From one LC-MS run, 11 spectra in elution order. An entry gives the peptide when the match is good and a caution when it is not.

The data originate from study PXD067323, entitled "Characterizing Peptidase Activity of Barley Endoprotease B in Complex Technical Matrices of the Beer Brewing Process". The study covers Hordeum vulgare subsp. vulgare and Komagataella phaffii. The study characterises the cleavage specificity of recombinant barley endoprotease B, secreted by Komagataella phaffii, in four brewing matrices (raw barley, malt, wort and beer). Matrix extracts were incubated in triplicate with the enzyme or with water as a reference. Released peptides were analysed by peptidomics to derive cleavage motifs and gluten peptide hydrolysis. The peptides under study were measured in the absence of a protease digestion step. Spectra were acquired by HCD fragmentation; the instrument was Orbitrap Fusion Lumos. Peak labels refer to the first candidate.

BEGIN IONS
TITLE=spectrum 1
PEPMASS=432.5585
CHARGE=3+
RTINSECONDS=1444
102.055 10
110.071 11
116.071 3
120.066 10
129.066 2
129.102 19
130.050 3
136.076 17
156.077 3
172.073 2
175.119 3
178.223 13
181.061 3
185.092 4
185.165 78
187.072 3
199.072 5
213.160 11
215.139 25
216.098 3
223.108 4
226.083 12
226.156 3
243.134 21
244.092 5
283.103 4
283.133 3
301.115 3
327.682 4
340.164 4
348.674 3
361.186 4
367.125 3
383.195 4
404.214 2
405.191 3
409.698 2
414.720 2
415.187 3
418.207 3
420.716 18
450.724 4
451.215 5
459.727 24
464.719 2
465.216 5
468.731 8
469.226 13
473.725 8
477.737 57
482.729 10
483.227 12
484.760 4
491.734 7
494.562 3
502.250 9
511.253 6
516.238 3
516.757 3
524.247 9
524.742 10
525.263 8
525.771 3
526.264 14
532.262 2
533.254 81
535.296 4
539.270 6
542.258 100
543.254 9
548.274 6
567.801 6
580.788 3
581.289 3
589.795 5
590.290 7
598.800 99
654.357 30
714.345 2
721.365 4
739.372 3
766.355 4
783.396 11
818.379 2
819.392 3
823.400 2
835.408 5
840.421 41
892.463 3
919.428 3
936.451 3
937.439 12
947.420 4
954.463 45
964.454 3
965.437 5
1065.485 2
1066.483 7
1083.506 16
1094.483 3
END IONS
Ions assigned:
| m/z | ion |
|---|---|
| 102.055 | y1-H2O |
| 120.066 | y1 |
| 136.076 | Imm-Y |
| 172.073 | int NG |
| 185.165 | a2 |
| 187.072 | int GE |
| 213.160 | b2 |
| 215.139 | int IE-CO |
| 216.098 | int EN-CO |
| 226.083 | int EN-H2O |
| 243.134 | int IE |
| 244.092 | int EN |
| 283.103 | int ENG-H2O |
| 283.133 | y2 |
| 301.115 | int ENG |
| 327.682 | y5^2 |
| 383.195 | y6-H2O^2 |
| 420.716 | y7^2 |
| 468.731 | y8-H2O^2 |
| 469.226 | y8-NH3^2 |
| 477.737 | y8^2 |
| 526.264 | y4 |
| 533.254 | y9-H2O^2 |
| 535.296 | int KRSY |
| 542.258 | y9^2 |
| 589.795 | y10-H2O^2 |
| 590.290 | y10-NH3^2 |
| 598.800 | y10^2 |
| 654.357 | y5 |
| 783.396 | y6 |
| 823.400 | y7-NH3 |
| 840.421 | y7 |
| 936.451 | y8-H2O |
| 937.439 | y8-NH3 |
| 954.463 | y8 |
| 1065.485 | y9-H2O |
| 1066.483 | y9-NH3 |
| 1083.506 | y9 |
Matches:
* VIENGEKRSYT (0.99)
PTMs: none; Formula: C55H90N16O20; Share of listed intensity explained: 71%; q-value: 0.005; Protein: Cupin type-1 domain-containing protein (LOC123446973, A0A8I6X8S0); Protein positions: 255-265; Precursor neutral mass: 1294.654 Da

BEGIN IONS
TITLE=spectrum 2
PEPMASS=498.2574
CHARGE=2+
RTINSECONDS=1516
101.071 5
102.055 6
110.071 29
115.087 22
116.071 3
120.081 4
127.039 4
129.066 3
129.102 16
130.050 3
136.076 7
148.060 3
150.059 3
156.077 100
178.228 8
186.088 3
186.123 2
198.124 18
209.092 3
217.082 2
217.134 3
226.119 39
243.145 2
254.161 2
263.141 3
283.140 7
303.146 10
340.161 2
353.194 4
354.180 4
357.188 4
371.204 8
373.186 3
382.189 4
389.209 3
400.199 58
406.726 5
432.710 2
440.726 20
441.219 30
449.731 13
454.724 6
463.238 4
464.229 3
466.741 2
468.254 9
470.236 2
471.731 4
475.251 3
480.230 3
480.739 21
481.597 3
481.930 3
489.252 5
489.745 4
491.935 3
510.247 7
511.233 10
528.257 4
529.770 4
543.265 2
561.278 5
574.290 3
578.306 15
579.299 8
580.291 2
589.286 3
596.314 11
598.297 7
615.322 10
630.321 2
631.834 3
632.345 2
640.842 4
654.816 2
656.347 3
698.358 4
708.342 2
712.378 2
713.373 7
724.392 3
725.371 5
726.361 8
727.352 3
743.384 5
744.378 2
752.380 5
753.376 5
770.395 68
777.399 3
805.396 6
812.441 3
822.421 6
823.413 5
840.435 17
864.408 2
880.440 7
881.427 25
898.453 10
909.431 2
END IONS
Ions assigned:
| m/z | ion |
|---|---|
| 101.071 | Imm-Q |
| 110.071 | Imm-H |
| 120.081 | Imm-F |
| 156.077 | y1 |
| 186.088 | int QG |
| 186.123 | int GK |
| 198.124 | a2 |
| 209.092 | b2-NH3 |
| 226.119 | b2 |
| 243.145 | int GGK |
| 283.140 | b3 |
| 303.146 | y2 |
| 340.161 | b4 |
| 357.188 | y6^2 |
| 371.204 | int QGGK |
| 373.186 | int QPF |
| 382.189 | y3-H2O |
| 400.199 | y3 |
| 441.219 | y8-NH3^2 |
| 449.731 | y8^2 |
| 468.254 | b5 |
| 489.252 | parent-H2O^2 |
| 489.745 | parent-NH3^2 |
| 510.247 | y4-H2O |
| 511.233 | y4-NH3 |
| 528.257 | y4 |
| 578.306 | b6-H2O |
| 596.314 | b6 |
| 656.347 | y5 |
| 713.373 | y6 |
| 770.395 | y7 |
| 812.441 | a8 |
| 822.421 | b8-H2O |
| 823.413 | b8-NH3 |
| 840.435 | b8 |
| 881.427 | y8-NH3 |
| 898.453 | y8 |
Matches:
* PQGGKQPFH (0.99)
PTMs: none; Formula: C45H66N14O12; Share of listed intensity explained: 64%; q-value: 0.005; Precursor neutral mass: 994.500 Da

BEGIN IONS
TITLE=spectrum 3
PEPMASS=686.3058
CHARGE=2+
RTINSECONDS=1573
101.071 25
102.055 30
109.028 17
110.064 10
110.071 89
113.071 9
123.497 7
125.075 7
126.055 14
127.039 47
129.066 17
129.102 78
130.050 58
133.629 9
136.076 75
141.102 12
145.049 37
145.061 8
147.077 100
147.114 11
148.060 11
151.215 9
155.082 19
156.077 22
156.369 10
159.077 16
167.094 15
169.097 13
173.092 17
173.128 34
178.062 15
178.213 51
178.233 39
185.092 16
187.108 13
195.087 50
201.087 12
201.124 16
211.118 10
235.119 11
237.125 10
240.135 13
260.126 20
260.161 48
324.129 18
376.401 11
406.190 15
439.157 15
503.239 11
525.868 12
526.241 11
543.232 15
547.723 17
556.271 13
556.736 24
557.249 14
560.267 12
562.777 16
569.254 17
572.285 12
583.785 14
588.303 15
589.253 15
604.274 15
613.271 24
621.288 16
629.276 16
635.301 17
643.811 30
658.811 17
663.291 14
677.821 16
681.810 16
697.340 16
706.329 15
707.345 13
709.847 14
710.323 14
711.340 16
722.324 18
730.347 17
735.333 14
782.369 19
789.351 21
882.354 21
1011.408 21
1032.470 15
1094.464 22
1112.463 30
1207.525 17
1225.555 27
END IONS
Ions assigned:
| m/z | ion |
|---|---|
| 101.071 | Imm-Q |
| 102.055 | Imm-E |
| 110.071 | Imm-H |
| 129.066 | y1-H2O |
| 130.050 | y1-NH3 |
| 147.077 | y1 |
| 167.094 | a2 |
| 195.087 | b2 |
| 260.161 | y2 |
| 324.129 | b3 |
| 439.157 | b4 |
| 547.723 | b10-H2O^2 |
| 556.736 | b10^2 |
| 589.253 | y10^2 |
| 604.274 | b11-H2O^2 |
| 613.271 | b11^2 |
| 882.354 | b8 |
| 1011.408 | b9 |
| 1112.463 | b10 |
| 1207.525 | b11-H2O |
| 1225.555 | b11 |
Matches:
* GHEDKDAEETLQ (0.95)
PTMs: none; Formula: C55H86N16O25; Share of listed intensity explained: 35%; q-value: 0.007; Protein: Predicted protein (LOC123424293, F2CSK4); Protein positions: 128-139; Precursor neutral mass: 1370.597 Da

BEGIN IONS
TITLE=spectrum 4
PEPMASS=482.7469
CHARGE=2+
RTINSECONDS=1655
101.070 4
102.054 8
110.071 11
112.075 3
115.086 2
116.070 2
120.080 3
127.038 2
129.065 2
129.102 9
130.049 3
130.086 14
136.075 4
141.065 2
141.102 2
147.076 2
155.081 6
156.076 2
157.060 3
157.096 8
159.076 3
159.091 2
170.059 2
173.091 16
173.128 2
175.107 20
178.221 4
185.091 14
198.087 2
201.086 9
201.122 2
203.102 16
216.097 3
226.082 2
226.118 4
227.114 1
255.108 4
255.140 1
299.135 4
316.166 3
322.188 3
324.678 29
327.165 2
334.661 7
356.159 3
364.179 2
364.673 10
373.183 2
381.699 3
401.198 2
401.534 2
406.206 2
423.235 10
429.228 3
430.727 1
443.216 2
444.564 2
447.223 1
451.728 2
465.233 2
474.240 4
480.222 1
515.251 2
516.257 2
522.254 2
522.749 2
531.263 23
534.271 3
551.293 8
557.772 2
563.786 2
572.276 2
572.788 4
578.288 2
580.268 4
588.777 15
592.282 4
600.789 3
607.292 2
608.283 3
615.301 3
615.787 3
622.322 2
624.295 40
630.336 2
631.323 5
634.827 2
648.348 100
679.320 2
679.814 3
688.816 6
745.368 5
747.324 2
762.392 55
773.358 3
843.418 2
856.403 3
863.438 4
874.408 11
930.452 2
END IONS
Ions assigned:
| m/z | ion |
|---|---|
| 101.070 | Imm-Q |
| 120.080 | Imm-F |
| 175.107 | a2 |
| 185.091 | b2-H2O |
| 198.087 | int TN-H2O |
| 203.102 | b2 |
| 216.097 | int TN |
| 226.118 | int PQ |
| 299.135 | b3-H2O |
| 316.166 | y5-NH3^2 |
| 322.188 | y2 |
| 324.678 | y5^2 |
| 327.165 | int PQT |
| 373.183 | y6-NH3^2 |
| 381.699 | y6^2 |
| 406.206 | y3-NH3 |
| 423.235 | y3 |
| 534.271 | y4-NH3 |
| 551.293 | y4 |
| 630.336 | y5-H2O |
| 631.323 | y5-NH3 |
| 648.348 | y5 |
| 745.368 | y6-NH3 |
| 762.392 | y6 |
| 863.438 | y7 |
Matches:
* TTNPQTFR (0.95)
PTMs: none; Formula: C41H65N13O14; Share of listed intensity explained: 48%; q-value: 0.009; Protein: Bowman-Birk serine protease inhibitors family domain-containing protein (LOC123412986, A0A8I6WDM0); Protein positions: 63-70; Precursor neutral mass: 963.479 Da

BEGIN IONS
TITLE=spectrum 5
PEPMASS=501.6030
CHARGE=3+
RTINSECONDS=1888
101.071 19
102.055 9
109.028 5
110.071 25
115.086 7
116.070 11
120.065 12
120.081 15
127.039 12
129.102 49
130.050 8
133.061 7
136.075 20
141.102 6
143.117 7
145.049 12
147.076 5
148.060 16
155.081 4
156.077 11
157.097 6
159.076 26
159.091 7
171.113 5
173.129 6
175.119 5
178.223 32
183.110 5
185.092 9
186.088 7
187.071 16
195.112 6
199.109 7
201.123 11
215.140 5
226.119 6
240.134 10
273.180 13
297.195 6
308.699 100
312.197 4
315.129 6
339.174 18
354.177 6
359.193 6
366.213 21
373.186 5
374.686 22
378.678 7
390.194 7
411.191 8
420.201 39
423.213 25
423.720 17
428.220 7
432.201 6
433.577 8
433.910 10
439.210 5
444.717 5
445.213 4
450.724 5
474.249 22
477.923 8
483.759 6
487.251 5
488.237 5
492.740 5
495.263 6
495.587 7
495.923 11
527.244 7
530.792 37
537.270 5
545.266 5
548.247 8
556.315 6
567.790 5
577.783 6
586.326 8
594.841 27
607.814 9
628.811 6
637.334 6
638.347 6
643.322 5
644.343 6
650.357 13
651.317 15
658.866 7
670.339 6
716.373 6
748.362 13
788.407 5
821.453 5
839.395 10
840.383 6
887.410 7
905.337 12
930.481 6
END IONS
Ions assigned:
| m/z | ion |
|---|---|
| 101.071 | Imm-Q |
| 159.076 | a2 |
| 187.071 | b2 |
| 308.699 | y5^2 |
| 315.129 | b3 |
| 366.213 | y6^2 |
| 373.186 | int DTR |
| 423.720 | y7^2 |
| 474.249 | y8^2 |
| 495.923 | parent-NH3^3 |
| 530.792 | y9^2 |
| 556.315 | b5 |
| 586.326 | y10-NH3^2 |
| 594.841 | y10^2 |
| 650.357 | y11-NH3^2 |
| 658.866 | y11^2 |
| 887.410 | b8 |
| 930.481 | y8-NH3 |
Matches:
* DAQKITDDTRIRA (0.98)
PTMs: none; Formula: C61H107N21O23; Share of listed intensity explained: 31%; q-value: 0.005; Precursor neutral mass: 1501.787 Da

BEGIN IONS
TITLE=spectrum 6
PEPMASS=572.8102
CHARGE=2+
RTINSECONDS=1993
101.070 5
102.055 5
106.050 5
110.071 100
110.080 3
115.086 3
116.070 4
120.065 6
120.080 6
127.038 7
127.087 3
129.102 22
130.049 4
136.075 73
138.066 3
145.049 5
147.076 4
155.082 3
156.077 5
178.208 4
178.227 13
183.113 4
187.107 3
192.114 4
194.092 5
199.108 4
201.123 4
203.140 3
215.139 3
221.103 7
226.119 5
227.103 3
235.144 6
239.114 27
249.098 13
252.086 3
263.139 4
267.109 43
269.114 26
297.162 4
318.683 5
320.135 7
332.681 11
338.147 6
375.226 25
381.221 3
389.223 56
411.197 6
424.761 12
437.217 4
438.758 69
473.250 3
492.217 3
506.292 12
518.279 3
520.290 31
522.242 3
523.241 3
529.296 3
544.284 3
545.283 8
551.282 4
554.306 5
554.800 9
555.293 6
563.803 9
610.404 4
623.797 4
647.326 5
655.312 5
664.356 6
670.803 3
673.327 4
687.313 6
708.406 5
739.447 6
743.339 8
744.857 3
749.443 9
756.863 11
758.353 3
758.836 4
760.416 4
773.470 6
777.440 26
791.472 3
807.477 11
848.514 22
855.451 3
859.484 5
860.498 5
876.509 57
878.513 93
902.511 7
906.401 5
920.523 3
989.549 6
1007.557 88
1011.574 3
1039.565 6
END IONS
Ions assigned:
| m/z | ion |
|---|---|
| 102.055 | Imm-E |
| 106.050 | y1 |
| 110.071 | Imm-H |
| 136.075 | Imm-Y |
| 235.144 | int VY-CO |
| 239.114 | a2 |
| 249.098 | b2-H2O |
| 263.139 | int VY |
| 267.109 | b2 |
| 269.114 | y2 |
| 297.162 | b5^2 |
| 320.135 | b3-H2O |
| 332.681 | b6^2 |
| 338.147 | b3 |
| 389.223 | b7^2 |
| 437.217 | b4 |
| 438.758 | b8^2 |
| 520.290 | b9^2 |
| 563.803 | parent-H2O^2 |
| 647.326 | b6-NH3 |
| 664.356 | b6 |
| 708.406 | y6 |
| 749.443 | a7 |
| 760.416 | b7-NH3 |
| 777.440 | b7 |
| 807.477 | y7 |
| 848.514 | a8 |
| 859.484 | b8-NH3 |
| 860.498 | y8-H2O |
| 876.509 | b8 |
| 878.513 | y8 |
| 989.549 | y9-H2O |
| 1007.557 | y9 |
| 1011.574 | a9 |
| 1039.565 | b9 |
Matches:
* HEAVRAIVYS (0.98)
PTMs: none; Formula: C51H81N15O15; Share of listed intensity explained: 71%; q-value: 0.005; Precursor neutral mass: 1143.606 Da

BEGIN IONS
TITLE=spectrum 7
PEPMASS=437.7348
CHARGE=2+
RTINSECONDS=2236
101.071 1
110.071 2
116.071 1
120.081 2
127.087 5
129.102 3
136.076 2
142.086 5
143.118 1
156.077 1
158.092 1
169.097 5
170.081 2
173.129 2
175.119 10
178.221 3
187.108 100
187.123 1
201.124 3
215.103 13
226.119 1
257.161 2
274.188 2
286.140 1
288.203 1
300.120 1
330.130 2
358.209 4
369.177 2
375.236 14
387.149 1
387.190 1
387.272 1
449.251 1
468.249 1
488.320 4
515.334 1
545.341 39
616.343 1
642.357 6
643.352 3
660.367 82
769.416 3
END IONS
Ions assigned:
| m/z | ion |
|---|---|
| 158.092 | y1-NH3 |
| 173.129 | int TV-CO |
| 175.119 | y1 |
| 187.108 | a2 |
| 201.124 | int TV |
| 215.103 | b2 |
| 257.161 | y2-NH3 |
| 274.188 | y2 |
| 286.140 | int DGI |
| 330.130 | b3 |
| 358.209 | y3-NH3 |
| 375.236 | y3 |
| 387.149 | b4 |
| 387.190 | int DGIT |
| 488.320 | y4 |
| 545.341 | y5 |
| 642.357 | y6-H2O |
| 660.367 | y6 |
Matches:
* DVDGITVR (0.95)
PTMs: none; Formula: C36H63N11O14; Share of listed intensity explained: 85%; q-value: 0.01; Precursor neutral mass: 873.455 Da

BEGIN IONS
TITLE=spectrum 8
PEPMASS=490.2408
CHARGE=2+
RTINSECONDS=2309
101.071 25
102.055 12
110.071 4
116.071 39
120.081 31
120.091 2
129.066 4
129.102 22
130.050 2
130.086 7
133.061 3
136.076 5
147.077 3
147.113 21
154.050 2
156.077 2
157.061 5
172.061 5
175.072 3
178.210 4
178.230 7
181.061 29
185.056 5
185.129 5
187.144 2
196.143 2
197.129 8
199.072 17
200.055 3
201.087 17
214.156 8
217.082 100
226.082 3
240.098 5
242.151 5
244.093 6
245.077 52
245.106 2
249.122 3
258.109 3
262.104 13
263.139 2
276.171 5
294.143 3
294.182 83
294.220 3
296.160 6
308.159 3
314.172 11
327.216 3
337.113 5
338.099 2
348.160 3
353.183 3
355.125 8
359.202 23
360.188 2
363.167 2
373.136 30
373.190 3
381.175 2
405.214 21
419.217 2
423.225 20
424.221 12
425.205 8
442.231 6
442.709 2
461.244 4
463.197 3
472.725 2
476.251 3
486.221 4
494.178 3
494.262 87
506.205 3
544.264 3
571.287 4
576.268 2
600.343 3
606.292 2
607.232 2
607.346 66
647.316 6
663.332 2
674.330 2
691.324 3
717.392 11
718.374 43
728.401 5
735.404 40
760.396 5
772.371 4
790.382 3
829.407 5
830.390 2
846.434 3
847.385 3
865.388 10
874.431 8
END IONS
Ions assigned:
| m/z | ion |
|---|---|
| 101.071 | Imm-Q |
| 102.055 | Imm-E |
| 120.081 | Imm-F |
| 129.102 | y1-H2O |
| 130.086 | y1-NH3 |
| 147.113 | y1 |
| 185.129 | int IA |
| 201.087 | int AE |
| 214.156 | int QI-CO |
| 217.082 | a2 |
| 240.098 | int EQ-H2O |
| 242.151 | int QI |
| 245.077 | b2 |
| 258.109 | int EQ |
| 276.171 | y2-H2O |
| 294.182 | y2 |
| 296.160 | int IAE-H2O |
| 314.172 | int IAE |
| 355.125 | b3-H2O |
| 359.202 | y6-H2O^2 |
| 373.136 | b3 |
| 405.214 | y3-H2O |
| 423.225 | y3 |
| 442.231 | int EQIA |
| 461.244 | int IAEF |
| 476.251 | y4-H2O |
| 486.221 | b4 |
| 494.262 | y4 |
| 607.346 | y5 |
| 717.392 | y6-H2O |
| 718.374 | y6-NH3 |
| 735.404 | y6 |
| 846.434 | y7-H2O |
Matches:
* DEQIAEFK (0.98)
PTMs: none; Formula: C43H66N10O16; Share of listed intensity explained: 71%; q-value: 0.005; Protein: Predicted protein (LOC123444155, F2CS21); Protein positions: 7-14; Precursor neutral mass: 978.467 Da

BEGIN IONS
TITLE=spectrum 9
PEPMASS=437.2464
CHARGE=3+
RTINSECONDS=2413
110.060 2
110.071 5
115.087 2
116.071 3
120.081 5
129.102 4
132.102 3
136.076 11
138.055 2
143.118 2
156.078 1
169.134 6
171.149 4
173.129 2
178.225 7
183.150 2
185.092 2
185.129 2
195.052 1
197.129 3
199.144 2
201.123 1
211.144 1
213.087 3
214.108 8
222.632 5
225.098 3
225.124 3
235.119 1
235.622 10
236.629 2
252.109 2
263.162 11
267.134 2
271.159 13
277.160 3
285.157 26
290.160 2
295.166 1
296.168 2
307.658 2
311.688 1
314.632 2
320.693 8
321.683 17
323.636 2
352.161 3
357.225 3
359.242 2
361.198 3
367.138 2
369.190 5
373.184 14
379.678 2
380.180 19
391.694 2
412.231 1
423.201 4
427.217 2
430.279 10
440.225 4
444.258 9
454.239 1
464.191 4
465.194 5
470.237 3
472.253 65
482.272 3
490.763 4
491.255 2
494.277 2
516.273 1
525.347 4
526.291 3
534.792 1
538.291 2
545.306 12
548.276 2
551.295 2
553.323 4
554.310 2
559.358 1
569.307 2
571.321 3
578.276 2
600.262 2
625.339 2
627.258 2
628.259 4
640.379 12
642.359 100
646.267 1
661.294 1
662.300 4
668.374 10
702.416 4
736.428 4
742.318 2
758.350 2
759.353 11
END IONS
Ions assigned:
| m/z | ion |
|---|---|
| 169.134 | int VP-CO |
| 185.092 | int PD-CO |
| 185.129 | y2-H2O |
| 197.129 | int VP |
| 213.087 | int PD |
| 236.629 | b4^2 |
| 285.157 | b5^2 |
| 321.683 | y6^2 |
| 357.225 | int TRV |
| 369.190 | int PDR |
| 373.184 | b3 |
| 430.279 | y4 |
| 440.225 | int PDRA |
| 444.258 | a4 |
| 454.239 | b4-H2O |
| 472.253 | b4 |
| 545.306 | y5 |
| 551.295 | b5-H2O |
| 569.307 | b5 |
| 625.339 | y6-NH3 |
| 640.379 | a6 |
| 642.359 | y6 |
| 668.374 | b6 |
Matches:
* DTRVPVPDRALA (0.95)
PTMs: none; Formula: C56H96N18O18; Share of listed intensity explained: 54%; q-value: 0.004; Precursor neutral mass: 1308.717 Da

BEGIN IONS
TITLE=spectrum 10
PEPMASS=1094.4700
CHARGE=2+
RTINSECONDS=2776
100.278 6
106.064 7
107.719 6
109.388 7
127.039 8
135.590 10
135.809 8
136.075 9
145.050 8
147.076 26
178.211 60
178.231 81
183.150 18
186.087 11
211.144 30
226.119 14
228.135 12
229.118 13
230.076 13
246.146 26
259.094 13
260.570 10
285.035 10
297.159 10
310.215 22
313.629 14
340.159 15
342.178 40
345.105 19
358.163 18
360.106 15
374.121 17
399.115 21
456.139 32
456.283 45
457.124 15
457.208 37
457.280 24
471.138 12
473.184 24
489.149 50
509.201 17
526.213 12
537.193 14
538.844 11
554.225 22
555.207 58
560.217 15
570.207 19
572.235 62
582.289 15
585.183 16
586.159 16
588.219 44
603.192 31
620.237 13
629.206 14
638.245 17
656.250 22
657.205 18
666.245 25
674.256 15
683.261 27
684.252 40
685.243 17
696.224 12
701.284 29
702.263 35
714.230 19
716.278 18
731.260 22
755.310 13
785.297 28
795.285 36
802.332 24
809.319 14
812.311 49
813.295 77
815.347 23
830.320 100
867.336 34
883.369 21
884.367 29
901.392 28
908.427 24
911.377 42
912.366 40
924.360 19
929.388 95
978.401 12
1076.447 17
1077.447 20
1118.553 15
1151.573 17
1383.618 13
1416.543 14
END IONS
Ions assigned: none made
Matches: none found
Precursor neutral mass: 2186.925 Da

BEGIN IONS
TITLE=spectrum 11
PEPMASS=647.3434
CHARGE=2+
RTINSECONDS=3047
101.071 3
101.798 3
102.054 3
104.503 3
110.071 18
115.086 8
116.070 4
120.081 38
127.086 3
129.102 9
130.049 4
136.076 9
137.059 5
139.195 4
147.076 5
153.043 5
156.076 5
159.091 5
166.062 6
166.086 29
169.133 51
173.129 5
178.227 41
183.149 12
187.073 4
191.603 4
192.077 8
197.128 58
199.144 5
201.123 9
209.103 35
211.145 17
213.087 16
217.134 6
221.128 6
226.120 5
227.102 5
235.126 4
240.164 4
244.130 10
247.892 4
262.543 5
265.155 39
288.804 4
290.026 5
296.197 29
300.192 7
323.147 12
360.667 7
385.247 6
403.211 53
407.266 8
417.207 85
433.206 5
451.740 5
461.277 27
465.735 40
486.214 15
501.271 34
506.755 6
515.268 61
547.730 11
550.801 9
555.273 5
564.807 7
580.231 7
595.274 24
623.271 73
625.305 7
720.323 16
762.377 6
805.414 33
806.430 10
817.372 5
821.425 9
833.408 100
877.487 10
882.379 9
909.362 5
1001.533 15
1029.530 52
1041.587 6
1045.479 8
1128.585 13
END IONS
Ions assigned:
| m/z | ion |
|---|---|
| 110.071 | Imm-H |
| 120.081 | Imm-F |
| 136.076 | Imm-Y |
| 166.086 | y1 |
| 169.133 | int PV-CO |
| 183.149 | int PL-CO |
| 197.128 | int PV |
| 199.144 | int VV |
| 209.103 | b2 |
| 211.145 | int PL |
| 265.155 | y2 |
| 296.197 | int PVV |
| 323.147 | b3 |
| 360.667 | b6^2 |
| 407.266 | int PLPV |
| 417.207 | b7^2 |
| 461.277 | y4 |
| 465.735 | b8^2 |
| 486.214 | b4 |
| 506.755 | b9-NH3^2 |
| 515.268 | b9^2 |
| 564.807 | b10^2 |
| 595.274 | a5 |
| 623.271 | b5 |
| 720.323 | b6 |
| 805.414 | a7 |
| 833.408 | b7 |
| 1001.533 | a9 |
| 1029.530 | b9 |
Matches:
* AHNYHPLPVVF (0.98)
PTMs: none; Formula: C63H88N16O14; Share of listed intensity explained: 67%; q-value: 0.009; Protein: Ornithine aminotransferase (CAR2, F2QWH8); Protein positions: 21-31; Precursor neutral mass: 1292.672 Da